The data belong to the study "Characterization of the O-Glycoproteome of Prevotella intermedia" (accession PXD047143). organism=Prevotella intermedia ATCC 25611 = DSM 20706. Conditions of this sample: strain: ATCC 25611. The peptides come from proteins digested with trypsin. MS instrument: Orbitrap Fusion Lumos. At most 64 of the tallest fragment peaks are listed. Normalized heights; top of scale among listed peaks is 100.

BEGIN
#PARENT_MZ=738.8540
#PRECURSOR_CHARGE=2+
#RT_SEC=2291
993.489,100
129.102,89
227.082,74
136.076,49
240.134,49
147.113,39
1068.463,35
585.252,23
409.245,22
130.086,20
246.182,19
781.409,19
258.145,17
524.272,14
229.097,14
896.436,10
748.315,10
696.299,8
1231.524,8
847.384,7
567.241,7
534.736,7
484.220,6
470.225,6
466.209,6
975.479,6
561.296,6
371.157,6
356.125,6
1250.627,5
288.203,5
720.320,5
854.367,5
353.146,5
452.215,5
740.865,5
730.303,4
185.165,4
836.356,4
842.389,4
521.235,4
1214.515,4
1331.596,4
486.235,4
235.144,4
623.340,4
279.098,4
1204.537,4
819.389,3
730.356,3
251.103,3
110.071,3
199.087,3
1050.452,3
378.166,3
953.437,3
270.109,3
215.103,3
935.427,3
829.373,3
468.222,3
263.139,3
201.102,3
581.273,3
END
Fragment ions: none
Leading candidate: not identified